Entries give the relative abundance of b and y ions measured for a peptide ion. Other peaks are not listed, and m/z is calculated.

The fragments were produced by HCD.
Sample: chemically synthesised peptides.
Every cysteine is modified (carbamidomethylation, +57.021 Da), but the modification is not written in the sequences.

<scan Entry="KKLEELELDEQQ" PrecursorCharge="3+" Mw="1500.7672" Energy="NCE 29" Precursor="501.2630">
<mz>129.102 147.076 257.197 275.135 370.281 371.229 435.750 492.292 499.324 549.806 614.327 628.366 678.356 741.451 870.493 983.577 1098.604 1227.647</mz>
<intensity>8 100 4 4 4 6 19 15 5 62 28 7 14 8 12 6 7 3</intensity>
<annotation>"b2^2+" "y1" "b2" "y2" "b3" "b6^2+" "b7^2+" "b8^2+" "b4" "b9^2+" "b10^2+" "b5" "b11^2+" "b6" "b7" "b8" "b9" "b10"</annotation>
</scan>

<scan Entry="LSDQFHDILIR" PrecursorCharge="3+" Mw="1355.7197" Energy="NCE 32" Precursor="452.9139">
<mz>175.119 201.123 288.203 383.732 401.287 457.266 514.371 521.296 578.809 622.325 629.398 766.457 843.363 913.525 956.447 1041.584 1069.531</mz>
<intensity>39 13 15 62 27 27 54 11 33 100 93 85 7 39 6 4 2</intensity>
<annotation>"y1" "b2" "y2" "y6^2+" "y3" "y7^2+" "y4" "y8^2+" "y9^2+" "y10^2+" "y5" "y6" "b7" "y7" "b8" "y8" "b9"</annotation>
</scan>

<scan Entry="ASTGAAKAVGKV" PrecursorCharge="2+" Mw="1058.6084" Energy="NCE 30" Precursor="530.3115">
<mz>159.076 246.181 303.203 388.183 400.753 402.271 451.277 459.220 471.772 473.308 494.793 601.403 658.352 672.440 743.477 757.420 800.499 814.442 901.547</mz>
<intensity>32 10 30 8 24 6 100 6 18 9 45 8 12 30 14 29 39 18 18</intensity>
<annotation>"b2" "y2" "y3" "b5" "y9^2+" "y4" "y10^2+" "b6" "b11^2+" "y5" "y11^2+" "y6" "b8" "y7" "y8" "b9" "y9" "b10" "y10"</annotation>
</scan>

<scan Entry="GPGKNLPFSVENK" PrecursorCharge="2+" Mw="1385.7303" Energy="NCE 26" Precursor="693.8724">
<mz>147.113 155.081 212.103 261.156 340.198 390.198 449.743 454.241 489.267 499.277 563.798 567.325 576.299 588.325 616.835 620.820 664.378 665.362 723.367 811.446 820.420 898.478 933.504 997.547 1047.547 1126.589 1175.642 1232.663 1240.632</mz>
<intensity>12 14 7 48 35 26 2 16 10 2 4 68 16 14 12 4 4 16 6 11 100 7 23 18 44 21 2 8 5</intensity>
<annotation>"y1" "b2" "b3" "y2" "b4" "y3" "b9^2+" "b5" "y4" "b10^2+" "b11^2+" "b6" "y5" "y10^2+" "y11^2+" "b12^2+" "b7" "y12^2+" "y6" "b8" "y7" "b9" "y8" "b10" "y9" "b11" "y10" "y11" "b12"</annotation>
</scan>

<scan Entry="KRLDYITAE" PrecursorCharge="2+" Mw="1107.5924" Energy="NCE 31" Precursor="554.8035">
<mz>148.060 219.098 257.161 285.203 320.145 338.692 395.235 398.287 433.229 445.758 481.277 513.314 676.378 789.462 890.509 961.547 980.505</mz>
<intensity>100 98 1 4 23 7 13 2 1 20 27 46 64 96 49 25 2</intensity>
<annotation>"y1" "y2" "b4^2+" "b2" "y3" "b5^2+" "b6^2+" "b3" "y4" "b7^2+" "b8^2+" "b4" "b5" "b6" "b7" "b8" "y8"</annotation>
</scan>

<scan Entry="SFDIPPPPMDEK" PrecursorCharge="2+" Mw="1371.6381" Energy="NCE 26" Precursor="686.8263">
<mz>235.108 276.155 350.135 358.668 407.194 455.721 463.219 512.263 560.271 716.328 813.381 910.434 1023.518 1138.545</mz>
<intensity>8 2 75 1 2 30 8 1 2 7 12 100 2 3</intensity>
<annotation>"b2" "y2" "b3" "y6^2+" "y7^2+" "y8^2+" "b4" "y9^2+" "b5" "y6" "y7" "y8" "y9" "y10"</annotation>
</scan>

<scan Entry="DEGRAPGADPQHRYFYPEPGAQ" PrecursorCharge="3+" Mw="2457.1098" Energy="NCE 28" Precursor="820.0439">
<mz>147.076 218.114 275.135 372.188 458.199 501.230 529.237 598.283 694.327 754.348 761.346 775.858 795.378 849.393 869.375 908.415 916.921 930.924 965.448 979.451 1043.972 1094.486 1107.527 1121.009 1156.528</mz>
<intensity>29 14 4 100 3 2 2 10 4 5 5 2 7 12 62 1 14 40 2 4 86 2 1 8 15</intensity>
<annotation>"y1" "y2" "y3" "y4" "b4" "y5" "b5" "y6" "b13^2+" "b8" "y7" "b14^2+" "y13^2+" "b15^2+" "b9" "y8" "y16^2+" "b16^2+" "y17^2+" "b17^2+" "b18^2+" "b11" "y20^2+" "b20^2+" "b21^2+"</annotation>
</scan>

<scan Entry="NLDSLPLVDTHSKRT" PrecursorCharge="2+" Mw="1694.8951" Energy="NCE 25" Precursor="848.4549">
<mz>228.134 430.193 577.320 677.378 729.400 734.891 844.427 1153.632</mz>
<intensity>12 25 38 25 12 25 12 100</intensity>
<annotation>"b2" "b4" "y10^2+" "y12^2+" "y6" "y13^2+" "y7" "y10"</annotation>
</scan>

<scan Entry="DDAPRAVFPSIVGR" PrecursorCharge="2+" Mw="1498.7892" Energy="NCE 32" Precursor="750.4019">
<mz>175.119 231.061 232.140 331.209 555.252 599.856 628.378 635.375 692.888 725.358 775.446 872.426 874.515 945.552 1056.511 1169.595 1325.685</mz>
<intensity>8 4 2 2 2 8 9 100 40 2 8 4 4 6 3 3 2</intensity>
<annotation>"y1" "b2" "y2" "y3" "b5" "y11^2+" "y6" "y12^2+" "y13^2+" "b7" "y7" "b8" "y8" "y9" "b10" "b11" "b13"</annotation>
</scan>

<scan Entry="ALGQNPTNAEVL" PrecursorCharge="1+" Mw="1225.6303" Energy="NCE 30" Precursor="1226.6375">
<mz>185.128 242.150 370.208 484.251 581.304 682.352 743.393 796.395 857.436 867.432 996.474 1042.516 1095.543</mz>
<intensity>9 3 13 54 6 18 100 28 9 47 27 4 18</intensity>
<annotation>"b2" "b3" "b4" "b5" "b6" "b7" "y7" "b8" "y8" "b9" "b10" "y10" "b11"</annotation>
</scan>

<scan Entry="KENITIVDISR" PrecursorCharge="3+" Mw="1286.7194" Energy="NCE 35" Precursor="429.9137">
<mz>175.119 258.145 262.151 293.663 295.169 372.188 375.235 485.272 490.262 586.320 589.330 699.404 702.414 803.462</mz>
<intensity>40 6 19 3 2 12 59 16 100 25 64 17 19 3</intensity>
<annotation>"y1" "b2" "y2" "b5^2+" "y5^2+" "b3" "y3" "b4" "y4" "b5" "y5" "b6" "y6" "y7"</annotation>
</scan>

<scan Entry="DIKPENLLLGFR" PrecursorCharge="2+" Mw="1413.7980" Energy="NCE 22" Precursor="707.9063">
<mz>175.119 229.118 322.187 357.213 379.209 492.293 529.803 583.309 593.851 605.377 650.393 697.352 718.461 810.436 832.504 923.520 961.547 1036.604 1058.599 1186.694 1240.694</mz>
<intensity>2 4 1 10 6 4 7 2 64 3 81 1 1 1 2 1 2 3 100 2 1</intensity>
<annotation>"y1" "b2" "y2" "b3" "y3" "y4" "y9^2+" "b5" "y10^2+" "y5" "y11^2+" "b6" "y6" "b7" "y7" "b8" "y8" "b9" "y9" "y10" "b11"</annotation>
</scan>